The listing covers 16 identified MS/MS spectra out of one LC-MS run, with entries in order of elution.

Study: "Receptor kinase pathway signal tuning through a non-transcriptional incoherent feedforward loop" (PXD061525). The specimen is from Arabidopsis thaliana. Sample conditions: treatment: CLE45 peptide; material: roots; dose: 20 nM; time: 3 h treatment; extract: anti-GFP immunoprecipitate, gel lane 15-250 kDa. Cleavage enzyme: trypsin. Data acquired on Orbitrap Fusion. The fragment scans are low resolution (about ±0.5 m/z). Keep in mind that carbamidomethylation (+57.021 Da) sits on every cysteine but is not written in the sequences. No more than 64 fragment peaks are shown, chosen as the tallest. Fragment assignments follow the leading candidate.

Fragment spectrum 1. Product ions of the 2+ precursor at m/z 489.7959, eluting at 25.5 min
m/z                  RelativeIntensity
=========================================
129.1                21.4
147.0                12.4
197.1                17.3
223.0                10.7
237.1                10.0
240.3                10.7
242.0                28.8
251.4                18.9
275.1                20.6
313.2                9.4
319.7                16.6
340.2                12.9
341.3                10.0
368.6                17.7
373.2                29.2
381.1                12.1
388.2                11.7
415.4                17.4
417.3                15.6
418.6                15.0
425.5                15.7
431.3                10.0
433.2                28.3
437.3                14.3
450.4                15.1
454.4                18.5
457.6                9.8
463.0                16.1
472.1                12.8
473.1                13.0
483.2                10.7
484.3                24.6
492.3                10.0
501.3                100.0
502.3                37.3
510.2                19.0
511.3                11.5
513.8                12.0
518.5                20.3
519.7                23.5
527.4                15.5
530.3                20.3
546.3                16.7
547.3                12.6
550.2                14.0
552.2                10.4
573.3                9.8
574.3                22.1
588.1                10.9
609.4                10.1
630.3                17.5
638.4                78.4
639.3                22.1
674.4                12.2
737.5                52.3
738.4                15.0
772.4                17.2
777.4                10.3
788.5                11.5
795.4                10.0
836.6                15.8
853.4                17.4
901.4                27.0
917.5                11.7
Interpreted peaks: 147.0 (y1+ +K), 501.3 (y4+ +PTR), 638.4 (y5+ +H), 319.7 (y5++), 737.5 (y6+ +V), 836.6 (y7+ +V), 454.4 (y8++ +A), 242.0 (b3+ +AAV), 129.1 (y1-H2O+), 502.3 (y4+ M+1), 639.3 (y5+ M+1), 738.4 (y6+ M+1)
Possible identities:
#1 AAVVHPTRK 0.99
Bonds covered: 6 of 8

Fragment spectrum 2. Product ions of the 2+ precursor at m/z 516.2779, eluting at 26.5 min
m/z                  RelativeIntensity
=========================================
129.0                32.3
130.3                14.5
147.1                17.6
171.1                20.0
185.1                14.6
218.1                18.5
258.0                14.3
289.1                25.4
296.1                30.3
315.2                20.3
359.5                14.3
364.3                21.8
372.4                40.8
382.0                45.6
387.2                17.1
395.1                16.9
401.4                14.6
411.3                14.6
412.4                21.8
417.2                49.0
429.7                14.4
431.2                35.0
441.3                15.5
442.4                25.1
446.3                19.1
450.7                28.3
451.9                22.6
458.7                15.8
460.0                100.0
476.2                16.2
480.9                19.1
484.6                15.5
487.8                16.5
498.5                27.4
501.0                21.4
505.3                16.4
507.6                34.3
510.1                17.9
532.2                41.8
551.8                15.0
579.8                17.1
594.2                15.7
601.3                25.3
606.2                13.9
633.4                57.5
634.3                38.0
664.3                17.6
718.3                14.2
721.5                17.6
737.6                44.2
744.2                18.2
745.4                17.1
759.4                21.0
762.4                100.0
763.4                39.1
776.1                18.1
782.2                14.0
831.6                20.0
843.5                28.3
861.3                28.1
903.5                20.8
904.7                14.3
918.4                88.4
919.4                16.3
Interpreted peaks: 289.1 (y3+ +GGR), 417.2 (y4+ +K), 532.2 (y5+ +D), 633.4 (y6+ +T), 762.4 (y7+ +E), 382.0 (y7++), 861.3 (y8+ +V), 431.2 (y8++), 918.4 (y9+ +G), 460.0 (y9++), 171.1 (b2+ +IG), 372.4 (b7++), 507.6 (p-H2O++), 763.4 (y7+ M+1), 919.4 (y9+ M+1)
Possible identities:
#1 IGVETDKGGR 0.99
Bonds covered: 7 of 9

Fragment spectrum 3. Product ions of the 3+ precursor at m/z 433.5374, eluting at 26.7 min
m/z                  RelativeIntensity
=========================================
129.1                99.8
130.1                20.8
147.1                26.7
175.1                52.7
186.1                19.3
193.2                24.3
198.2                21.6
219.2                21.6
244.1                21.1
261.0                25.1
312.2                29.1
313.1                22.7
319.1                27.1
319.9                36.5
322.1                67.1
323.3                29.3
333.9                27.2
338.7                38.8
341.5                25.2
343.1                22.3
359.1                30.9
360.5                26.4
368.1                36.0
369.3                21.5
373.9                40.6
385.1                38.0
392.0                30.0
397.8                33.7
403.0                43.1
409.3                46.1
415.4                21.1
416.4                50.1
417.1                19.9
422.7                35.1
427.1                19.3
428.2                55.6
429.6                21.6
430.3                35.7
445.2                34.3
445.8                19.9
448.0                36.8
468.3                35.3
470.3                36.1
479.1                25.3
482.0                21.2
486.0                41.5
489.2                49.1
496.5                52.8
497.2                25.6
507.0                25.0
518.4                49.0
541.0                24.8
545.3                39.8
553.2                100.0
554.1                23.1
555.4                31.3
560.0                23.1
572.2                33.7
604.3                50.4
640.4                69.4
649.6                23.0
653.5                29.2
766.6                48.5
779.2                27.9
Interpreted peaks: 322.1 (y2+ +FR), 409.3 (y3+ +S), 553.2 (y5+ +GS), 640.4 (y6+ +S), 445.2 (b4+), 373.9 (b7++ +VDS), 445.8 (b9++ +GS), 489.2 (b10++ +S), 175.1 (y1+ or a2+), 554.1 (y5+ M+1)
Possible identities:
#1 SDKNVDSGSSFR 0.99
Bonds covered: 5 of 11

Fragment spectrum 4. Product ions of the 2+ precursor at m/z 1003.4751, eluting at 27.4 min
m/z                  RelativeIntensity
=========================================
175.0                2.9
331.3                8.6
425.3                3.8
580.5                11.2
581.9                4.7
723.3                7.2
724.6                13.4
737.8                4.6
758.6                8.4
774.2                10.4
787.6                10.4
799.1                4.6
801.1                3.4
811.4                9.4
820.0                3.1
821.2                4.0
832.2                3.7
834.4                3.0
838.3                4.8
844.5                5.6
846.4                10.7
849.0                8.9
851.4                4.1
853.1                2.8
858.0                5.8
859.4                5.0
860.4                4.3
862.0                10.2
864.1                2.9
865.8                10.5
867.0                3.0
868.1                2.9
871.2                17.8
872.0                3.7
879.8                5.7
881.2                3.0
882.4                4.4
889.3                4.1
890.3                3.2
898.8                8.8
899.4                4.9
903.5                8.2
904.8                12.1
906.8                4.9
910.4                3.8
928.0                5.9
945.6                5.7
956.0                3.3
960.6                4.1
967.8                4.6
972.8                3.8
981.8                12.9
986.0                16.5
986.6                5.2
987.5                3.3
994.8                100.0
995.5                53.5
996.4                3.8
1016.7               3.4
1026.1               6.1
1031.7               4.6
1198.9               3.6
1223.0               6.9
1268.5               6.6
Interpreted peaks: 175.0 (y1+ +R), 724.6 (y14++), 774.2 (y15++ +V), 859.4 (a9+), 331.3 (y2+ or b3+), 994.8 (p-H2O++)
Possible identities:
#1 QTTEVSGPSAPTSSETDRR 0.90
Bonds covered: 3 of 18

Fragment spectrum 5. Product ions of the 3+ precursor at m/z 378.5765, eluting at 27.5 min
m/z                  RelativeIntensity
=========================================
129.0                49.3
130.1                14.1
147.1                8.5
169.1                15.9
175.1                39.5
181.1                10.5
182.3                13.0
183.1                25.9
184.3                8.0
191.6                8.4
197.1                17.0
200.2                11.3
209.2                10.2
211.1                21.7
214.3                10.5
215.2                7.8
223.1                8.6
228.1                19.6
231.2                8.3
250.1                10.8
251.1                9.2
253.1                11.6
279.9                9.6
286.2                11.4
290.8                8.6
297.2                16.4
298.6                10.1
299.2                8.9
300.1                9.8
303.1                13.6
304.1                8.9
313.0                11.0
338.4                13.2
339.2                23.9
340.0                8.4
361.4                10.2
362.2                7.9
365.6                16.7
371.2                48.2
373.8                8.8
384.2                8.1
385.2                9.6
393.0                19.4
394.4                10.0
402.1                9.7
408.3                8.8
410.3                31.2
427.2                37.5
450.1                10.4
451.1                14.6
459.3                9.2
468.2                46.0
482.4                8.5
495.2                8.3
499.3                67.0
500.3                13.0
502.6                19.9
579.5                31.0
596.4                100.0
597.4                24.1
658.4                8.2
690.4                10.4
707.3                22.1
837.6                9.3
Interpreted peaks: 147.1 (y1+ +K), 303.1 (y2+ +R), 499.3 (y4+ +PV), 596.4 (y5+ +P), 298.6 (y5++), 837.6 (y7+ +LQ), 468.2 (y8++ +P), 200.2 (b2+ +KA), 297.2 (b3+ +P), 410.3 (b4+ +L), 129.0 (y1-H2O+), 286.2 (y2-NH3+), 385.2 (y3-NH3+), 482.4 (y4-NH3+), 183.1 (b2-NH3+), 500.3 (y4+ M+1), 597.4 (y5+ M+1)
Possible identities:
#1 KAPLQPPVRK 0.99
Bonds covered: 7 of 9

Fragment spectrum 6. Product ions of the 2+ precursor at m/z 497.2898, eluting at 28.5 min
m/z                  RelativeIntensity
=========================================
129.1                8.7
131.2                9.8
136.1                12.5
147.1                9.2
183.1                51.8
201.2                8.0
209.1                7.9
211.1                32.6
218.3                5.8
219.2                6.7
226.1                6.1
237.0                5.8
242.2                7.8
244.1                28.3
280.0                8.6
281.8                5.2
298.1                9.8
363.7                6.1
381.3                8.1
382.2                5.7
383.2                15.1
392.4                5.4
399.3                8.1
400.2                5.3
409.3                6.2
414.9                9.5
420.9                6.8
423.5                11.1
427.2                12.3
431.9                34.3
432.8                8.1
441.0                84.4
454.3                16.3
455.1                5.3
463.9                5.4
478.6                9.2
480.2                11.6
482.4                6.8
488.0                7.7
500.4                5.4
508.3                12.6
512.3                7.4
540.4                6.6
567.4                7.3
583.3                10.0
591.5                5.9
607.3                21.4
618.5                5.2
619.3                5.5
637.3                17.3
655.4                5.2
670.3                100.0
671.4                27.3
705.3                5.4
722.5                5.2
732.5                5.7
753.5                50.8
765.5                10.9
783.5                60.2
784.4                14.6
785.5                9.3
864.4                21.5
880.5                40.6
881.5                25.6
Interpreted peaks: 147.1 (y1+ +K), 244.1 (y2+ +P), 381.3 (y3+ +H), 482.4 (y4+ +T), 583.3 (y5+ +T), 670.3 (y6+ +S), 783.5 (y7+ +L), 880.5 (y8+ +P), 441.0 (y8++), 211.1 (b2+ +IP), 512.3 (b5+ +LST), 129.1 (y1-H2O+), 226.1 (y2-H2O+), 765.5 (y7-H2O+), 431.9 (y8-H2O++), 732.5 (b7-H2O+), 183.1 (a2+), 722.5 (a7+), 671.4 (y6+ M+1), 784.4 (y7+ M+1), 881.5 (y8+ M+1)
Possible identities:
#1 IPLSTTHPK 0.99
Bonds covered: 8 of 8

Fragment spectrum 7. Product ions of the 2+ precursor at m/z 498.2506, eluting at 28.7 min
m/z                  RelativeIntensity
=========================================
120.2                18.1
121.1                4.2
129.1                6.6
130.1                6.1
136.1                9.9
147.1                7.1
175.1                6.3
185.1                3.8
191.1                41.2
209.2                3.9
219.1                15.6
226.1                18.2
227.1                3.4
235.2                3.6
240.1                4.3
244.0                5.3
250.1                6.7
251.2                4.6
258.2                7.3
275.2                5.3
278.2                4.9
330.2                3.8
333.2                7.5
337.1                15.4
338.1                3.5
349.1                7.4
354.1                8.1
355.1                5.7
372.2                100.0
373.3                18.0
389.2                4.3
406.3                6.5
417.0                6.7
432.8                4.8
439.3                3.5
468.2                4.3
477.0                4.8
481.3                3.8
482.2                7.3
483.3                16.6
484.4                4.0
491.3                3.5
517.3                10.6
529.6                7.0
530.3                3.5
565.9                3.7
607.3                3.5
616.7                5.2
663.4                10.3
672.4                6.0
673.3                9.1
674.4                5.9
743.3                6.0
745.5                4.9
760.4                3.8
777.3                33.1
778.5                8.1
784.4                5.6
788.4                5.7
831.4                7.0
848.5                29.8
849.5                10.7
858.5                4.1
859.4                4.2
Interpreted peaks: 147.1 (y1+ +K), 275.2 (y2+ +Q), 372.2 (y3+ +P), 663.4 (y5+ +YQ), 777.3 (y6+ +N), 848.5 (y7+ +A), 219.1 (b2+ +FA), 333.2 (b3+ +N), 129.1 (y1-H2O+), 258.2 (y2-NH3+), 483.3 (y4-NH3+), 760.4 (y6-NH3+), 607.3 (b5-NH3+), 191.1 (a2+), 468.2 (a4+), 136.1 (immonium Y), 373.3 (y3+ M+1), 484.4 (y4-NH3+ M+1), 778.5 (y6+ M+1)
Possible identities:
#1 FANYQPQK 0.99
Bonds covered: 6 of 7

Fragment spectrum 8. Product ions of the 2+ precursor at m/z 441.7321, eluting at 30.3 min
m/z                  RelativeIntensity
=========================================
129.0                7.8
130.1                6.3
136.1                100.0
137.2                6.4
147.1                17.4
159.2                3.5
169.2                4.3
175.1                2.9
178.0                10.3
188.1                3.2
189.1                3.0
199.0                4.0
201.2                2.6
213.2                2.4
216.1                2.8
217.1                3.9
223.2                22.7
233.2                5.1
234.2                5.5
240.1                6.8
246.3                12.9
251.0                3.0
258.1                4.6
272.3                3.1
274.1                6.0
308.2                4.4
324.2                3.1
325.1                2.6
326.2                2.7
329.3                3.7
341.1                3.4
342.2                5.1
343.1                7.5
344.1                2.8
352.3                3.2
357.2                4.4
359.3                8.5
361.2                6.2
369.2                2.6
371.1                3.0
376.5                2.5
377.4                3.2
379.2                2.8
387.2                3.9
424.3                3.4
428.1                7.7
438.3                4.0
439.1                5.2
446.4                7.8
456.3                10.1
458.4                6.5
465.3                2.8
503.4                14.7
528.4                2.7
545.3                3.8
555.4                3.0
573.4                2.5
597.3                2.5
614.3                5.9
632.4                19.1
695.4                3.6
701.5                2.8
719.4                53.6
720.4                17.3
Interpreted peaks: 147.1 (y1+ +K), 246.3 (y2+ +V), 359.3 (y3+ +L), 446.4 (y4+ +S), 503.4 (y5+ +G), 632.4 (y6+ +E), 719.4 (y7+ +S), 701.5 (y7-H2O+), 233.2 (b2-H2O+), 223.2 (a2+), 720.4 (y7+ M+1)
Possible identities:
#1 YSEGSLVK 0.99
Bonds covered: 7 of 7

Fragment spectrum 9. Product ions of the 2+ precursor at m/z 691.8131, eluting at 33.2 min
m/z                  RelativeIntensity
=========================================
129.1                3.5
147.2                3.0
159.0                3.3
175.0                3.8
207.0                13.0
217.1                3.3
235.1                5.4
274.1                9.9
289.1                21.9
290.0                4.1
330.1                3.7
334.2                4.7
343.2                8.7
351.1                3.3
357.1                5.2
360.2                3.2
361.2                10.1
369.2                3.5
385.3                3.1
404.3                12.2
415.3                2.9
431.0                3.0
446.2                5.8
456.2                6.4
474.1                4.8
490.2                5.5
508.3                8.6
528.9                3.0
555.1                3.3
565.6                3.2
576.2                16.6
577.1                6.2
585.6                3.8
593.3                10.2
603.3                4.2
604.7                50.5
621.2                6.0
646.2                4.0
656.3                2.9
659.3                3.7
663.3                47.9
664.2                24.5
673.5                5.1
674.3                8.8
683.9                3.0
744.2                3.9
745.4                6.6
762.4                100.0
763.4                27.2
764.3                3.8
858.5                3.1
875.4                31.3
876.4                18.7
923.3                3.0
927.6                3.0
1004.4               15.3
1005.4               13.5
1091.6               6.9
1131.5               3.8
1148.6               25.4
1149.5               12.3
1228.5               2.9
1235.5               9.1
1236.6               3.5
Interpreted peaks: 175.0 (y1+ +R), 289.1 (y2+ +N), 404.3 (y3+ +D), 576.2 (y5+ +GD), 663.3 (y6+ +S), 762.4 (y7+ +V), 875.4 (y8+ +I), 1004.4 (y9+ +E), 1091.6 (y10+ +S), 1148.6 (y11+ +G), 1235.5 (y12+ +S), 235.1 (b2+ +FS), 508.3 (b5+ +GSE), 621.2 (b6+ +I), 646.2 (y6-NH3+), 744.2 (y7-H2O+), 745.4 (y7-NH3+), 858.5 (y8-NH3+), 1131.5 (y11-NH3+), 217.1 (b2-H2O+), 274.1 (b3-H2O+), 361.2 (b4-H2O+), 490.2 (b5-H2O+), 603.3 (b6-H2O+), 207.0 (a2+), 351.1 (a4+), 593.3 (a6+), 577.1 (y5+ M+1), 664.2 (y6+ M+1), 763.4 (y7+ M+1), 876.4 (y8+ M+1), 1149.5 (y11+ M+1), 1236.6 (y12+ M+1)
Possible identities:
#1 FSGSEIVSGDDNR 0.99
Bonds covered: 11 of 12

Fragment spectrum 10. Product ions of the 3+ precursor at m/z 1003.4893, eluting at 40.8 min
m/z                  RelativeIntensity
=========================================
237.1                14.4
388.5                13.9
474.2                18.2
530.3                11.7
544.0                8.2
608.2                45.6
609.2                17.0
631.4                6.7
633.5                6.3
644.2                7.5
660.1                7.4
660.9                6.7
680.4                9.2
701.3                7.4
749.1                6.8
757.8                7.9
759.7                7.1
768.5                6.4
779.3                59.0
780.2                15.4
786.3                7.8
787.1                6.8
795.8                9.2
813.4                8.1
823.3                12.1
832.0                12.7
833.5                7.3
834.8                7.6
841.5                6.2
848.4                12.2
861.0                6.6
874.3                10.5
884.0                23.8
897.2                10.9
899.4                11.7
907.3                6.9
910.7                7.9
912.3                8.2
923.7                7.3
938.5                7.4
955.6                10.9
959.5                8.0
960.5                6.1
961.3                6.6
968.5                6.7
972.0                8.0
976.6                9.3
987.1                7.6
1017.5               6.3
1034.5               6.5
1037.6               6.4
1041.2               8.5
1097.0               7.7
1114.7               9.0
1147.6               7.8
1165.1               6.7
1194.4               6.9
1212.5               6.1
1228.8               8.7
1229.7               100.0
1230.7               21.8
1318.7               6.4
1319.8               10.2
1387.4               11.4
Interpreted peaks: 388.5 (y4+), 823.3 (y8+), 631.4 (y12++), 1318.7 (y13+ +G), 1165.1 (y22++), 1229.7 (y23++ +E), 237.1 (b2+ +VH), 680.4 (b7+), 848.4 (b9+ +PA), 874.3 (b17++), 987.1 (b19++ +PQ), 1147.6 (y11-NH3+), 884.0 (y17-H2O++)
Possible identities:
#1 VHLSGGEPAFDNYDTSGPQNVNAHIGLAK 0.90
Bonds covered: 9 of 28

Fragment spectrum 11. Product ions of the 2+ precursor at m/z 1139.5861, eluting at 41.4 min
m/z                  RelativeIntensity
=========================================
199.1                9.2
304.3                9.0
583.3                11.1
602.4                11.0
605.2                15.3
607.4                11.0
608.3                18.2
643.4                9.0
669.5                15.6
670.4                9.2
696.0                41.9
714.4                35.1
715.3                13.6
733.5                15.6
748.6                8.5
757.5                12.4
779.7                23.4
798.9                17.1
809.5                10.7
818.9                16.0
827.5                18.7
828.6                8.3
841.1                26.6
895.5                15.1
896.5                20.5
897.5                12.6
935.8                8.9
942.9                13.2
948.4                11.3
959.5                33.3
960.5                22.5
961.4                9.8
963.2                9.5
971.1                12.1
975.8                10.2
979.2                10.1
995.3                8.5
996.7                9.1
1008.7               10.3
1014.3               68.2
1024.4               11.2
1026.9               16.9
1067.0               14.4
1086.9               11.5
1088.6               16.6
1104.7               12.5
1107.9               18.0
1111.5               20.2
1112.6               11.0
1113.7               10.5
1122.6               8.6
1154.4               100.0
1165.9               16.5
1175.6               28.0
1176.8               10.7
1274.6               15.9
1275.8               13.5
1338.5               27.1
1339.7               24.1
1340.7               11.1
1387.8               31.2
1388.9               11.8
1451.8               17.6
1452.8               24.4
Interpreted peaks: 605.2 (y5+), 733.5 (y6+ +K), 959.5 (y8+ +PE), 1088.6 (y9+ +E), 1175.6 (y10+ +S), 1451.8 (y12+ +IY), 643.4 (b6+), 714.4 (b7+ +A), 827.5 (b8+ +I), 809.5 (b8-H2O+), 199.1 (a2+), 715.3 (b7+ M+1), 828.6 (b8+ M+1), 960.5 (y8+ M+1), 1176.8 (y10+ M+1)
Possible identities:
#1 LIETGEAIIYSEPEKPVM(+15.99)SR 0.99
Bonds covered: 8 of 19

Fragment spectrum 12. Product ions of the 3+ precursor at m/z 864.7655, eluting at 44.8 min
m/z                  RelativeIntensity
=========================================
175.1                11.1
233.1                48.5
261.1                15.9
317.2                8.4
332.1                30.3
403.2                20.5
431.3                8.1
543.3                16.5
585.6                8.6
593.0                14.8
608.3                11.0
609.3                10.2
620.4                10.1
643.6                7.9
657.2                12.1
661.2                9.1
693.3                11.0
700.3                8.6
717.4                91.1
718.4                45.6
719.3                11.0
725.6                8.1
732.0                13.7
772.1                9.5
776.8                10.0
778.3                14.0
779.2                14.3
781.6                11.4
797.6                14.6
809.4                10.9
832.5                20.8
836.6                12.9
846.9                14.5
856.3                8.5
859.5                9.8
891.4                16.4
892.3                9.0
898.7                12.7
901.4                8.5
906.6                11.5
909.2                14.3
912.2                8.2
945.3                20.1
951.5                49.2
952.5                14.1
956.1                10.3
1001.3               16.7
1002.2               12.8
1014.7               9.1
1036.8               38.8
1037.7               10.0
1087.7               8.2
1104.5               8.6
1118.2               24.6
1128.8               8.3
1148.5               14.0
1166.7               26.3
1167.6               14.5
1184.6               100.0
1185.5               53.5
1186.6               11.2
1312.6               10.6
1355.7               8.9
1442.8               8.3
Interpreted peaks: 175.1 (y1+ +R), 317.2 (y3+ +AA), 620.4 (y6+ +SSE), 717.4 (y7+ +P), 832.5 (y8+ +D), 945.3 (y9+ +L), 1087.7 (y11+ +AA), 1184.6 (y12+ +P), 593.0 (y12++), 1312.6 (y13+ +K), 657.2 (y13++), 836.6 (y16++ +TEE), 951.5 (y18++ +TE), 1001.3 (y19++ +V), 1036.8 (y20++ +A), 1118.2 (y21++ +Y), 1166.7 (y22++ +P), 778.3 (y22+++), 261.1 (b2+ +FI), 700.3 (y7-NH3+), 233.1 (a2+), 718.4 (y7+ M+1), 1185.5 (y12+ M+1)
Possible identities:
#1 FIPYAVTETEEKPAALDPSSEAAR 0.99
Bonds covered: 15 of 23

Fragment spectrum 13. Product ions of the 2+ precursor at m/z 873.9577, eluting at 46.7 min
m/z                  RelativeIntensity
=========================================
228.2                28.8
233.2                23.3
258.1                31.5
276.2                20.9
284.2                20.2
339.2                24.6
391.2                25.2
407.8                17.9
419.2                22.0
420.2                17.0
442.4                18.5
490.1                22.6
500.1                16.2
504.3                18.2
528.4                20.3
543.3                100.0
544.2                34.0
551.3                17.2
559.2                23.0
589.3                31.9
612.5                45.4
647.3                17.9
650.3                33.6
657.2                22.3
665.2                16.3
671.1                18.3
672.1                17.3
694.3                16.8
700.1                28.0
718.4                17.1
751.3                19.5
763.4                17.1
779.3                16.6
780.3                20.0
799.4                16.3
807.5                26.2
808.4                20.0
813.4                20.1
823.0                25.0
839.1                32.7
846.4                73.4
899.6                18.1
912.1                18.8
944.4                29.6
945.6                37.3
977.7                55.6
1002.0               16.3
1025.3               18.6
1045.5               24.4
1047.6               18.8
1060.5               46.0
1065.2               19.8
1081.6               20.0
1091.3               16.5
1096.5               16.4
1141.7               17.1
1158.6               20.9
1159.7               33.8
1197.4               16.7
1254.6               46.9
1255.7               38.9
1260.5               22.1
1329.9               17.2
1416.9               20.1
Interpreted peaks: 276.2 (y2+ +EK), 391.2 (y3+ +D), 504.3 (y4+ +L), 807.5 (y7+ +GFV), 944.4 (y8+ +H), 1045.5 (y9+ +T), 1158.6 (y10+ +I), 665.2 (y12++ +AV), 419.2 (b4+), 490.1 (b5+ +A), 589.3 (b6+ +V), 258.1 (y2-H2O+), 1141.7 (y10-NH3+)
Possible identities:
#1 APYSAVITHGFVLDEK 0.99
Bonds covered: 9 of 15

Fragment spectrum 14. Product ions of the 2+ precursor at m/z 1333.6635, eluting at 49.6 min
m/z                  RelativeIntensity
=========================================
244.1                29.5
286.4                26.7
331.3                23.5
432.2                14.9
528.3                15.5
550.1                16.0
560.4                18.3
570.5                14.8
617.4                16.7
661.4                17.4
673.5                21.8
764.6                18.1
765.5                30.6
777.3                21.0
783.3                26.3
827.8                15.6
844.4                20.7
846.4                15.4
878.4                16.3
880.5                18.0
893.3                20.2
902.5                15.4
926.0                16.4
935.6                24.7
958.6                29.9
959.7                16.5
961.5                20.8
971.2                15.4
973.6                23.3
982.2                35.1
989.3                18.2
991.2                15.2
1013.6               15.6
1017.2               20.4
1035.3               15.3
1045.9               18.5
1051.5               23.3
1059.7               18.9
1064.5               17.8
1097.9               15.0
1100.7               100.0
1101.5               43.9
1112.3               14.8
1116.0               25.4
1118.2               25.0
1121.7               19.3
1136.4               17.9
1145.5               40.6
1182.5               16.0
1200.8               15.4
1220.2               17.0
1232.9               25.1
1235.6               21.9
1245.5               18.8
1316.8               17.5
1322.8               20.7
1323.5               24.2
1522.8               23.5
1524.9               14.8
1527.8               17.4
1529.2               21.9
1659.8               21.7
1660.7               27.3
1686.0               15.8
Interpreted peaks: 244.1 (y2+ +PK), 331.3 (y3+ +S), 432.2 (y4+ +T), 560.4 (y5+ +Q), 673.5 (y6+ +I), 902.5 (y8+ +ND), 973.6 (y9+ +A), 1136.4 (y10+ +Y), 1235.6 (y11+ +V), 1322.8 (y12+ +S), 1522.8 (y14+ +SL), 1659.8 (y15+ +H), 1100.7 (y20++), 1232.9 (y22++ +TY), 1118.2 (b20++), 617.4 (b6-H2O+), 989.3 (b9-H2O+), 1660.7 (y15+ M+1)
Possible identities:
#1 TTTYPALCVHSLSVYANDIQTSPK 0.99
Bonds covered: 14 of 23

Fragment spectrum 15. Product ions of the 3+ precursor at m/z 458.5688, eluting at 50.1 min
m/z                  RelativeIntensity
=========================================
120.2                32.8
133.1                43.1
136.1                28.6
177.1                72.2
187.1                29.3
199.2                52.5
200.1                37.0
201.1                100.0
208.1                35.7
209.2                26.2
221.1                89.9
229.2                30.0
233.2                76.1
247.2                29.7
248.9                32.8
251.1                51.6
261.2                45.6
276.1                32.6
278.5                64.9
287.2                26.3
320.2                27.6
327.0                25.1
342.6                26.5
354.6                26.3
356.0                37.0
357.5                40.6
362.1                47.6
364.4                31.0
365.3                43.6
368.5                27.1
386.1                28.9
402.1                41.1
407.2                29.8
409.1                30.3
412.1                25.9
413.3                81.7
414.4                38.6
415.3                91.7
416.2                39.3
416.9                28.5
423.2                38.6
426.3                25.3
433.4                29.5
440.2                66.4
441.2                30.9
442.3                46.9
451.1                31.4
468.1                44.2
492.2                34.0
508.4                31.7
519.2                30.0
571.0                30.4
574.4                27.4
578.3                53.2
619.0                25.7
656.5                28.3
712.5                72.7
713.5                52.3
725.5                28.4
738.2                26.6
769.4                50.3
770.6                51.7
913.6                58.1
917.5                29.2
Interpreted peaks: 278.5 (y2+ +MK), 415.3 (y3+ +H), 578.3 (y4+ +Y), 725.5 (y5+ +F), 913.6 (y7+ +ST), 320.2 (a3+), 433.4 (a4+), 120.2 (immonium F), 136.1 (immonium Y)
Possible identities:
#1 VTFLSTFYHMK 0.98
Bonds covered: 5 of 10

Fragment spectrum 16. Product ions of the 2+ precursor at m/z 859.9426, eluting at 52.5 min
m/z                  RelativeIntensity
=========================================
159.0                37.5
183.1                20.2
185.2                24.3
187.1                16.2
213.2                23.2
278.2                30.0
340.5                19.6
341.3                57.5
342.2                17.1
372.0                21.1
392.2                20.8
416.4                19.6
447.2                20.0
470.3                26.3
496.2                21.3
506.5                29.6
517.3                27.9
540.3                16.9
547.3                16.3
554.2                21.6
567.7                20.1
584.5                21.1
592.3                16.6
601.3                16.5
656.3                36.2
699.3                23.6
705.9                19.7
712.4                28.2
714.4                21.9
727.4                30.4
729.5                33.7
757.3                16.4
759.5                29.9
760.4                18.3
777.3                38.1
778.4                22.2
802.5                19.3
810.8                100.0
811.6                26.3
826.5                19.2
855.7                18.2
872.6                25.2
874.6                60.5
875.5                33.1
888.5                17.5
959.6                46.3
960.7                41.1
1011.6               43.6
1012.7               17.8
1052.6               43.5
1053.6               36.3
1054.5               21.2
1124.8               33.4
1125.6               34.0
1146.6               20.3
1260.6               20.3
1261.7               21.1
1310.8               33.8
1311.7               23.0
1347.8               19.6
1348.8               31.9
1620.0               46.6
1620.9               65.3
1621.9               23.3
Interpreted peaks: 416.4 (y4+), 517.3 (y5+ +T), 759.5 (y7+ +EI), 872.6 (y8+ +I), 959.6 (y9+ +S), 1260.6 (y11+ +DW), 1347.8 (y12+ +S), 372.0 (b3+ +ANW), 341.3 (y3-H2O+), 159.0 (immonium W)
Possible identities:
#1 ANWSDWSIEITGLVK 0.90
Bonds covered: 7 of 14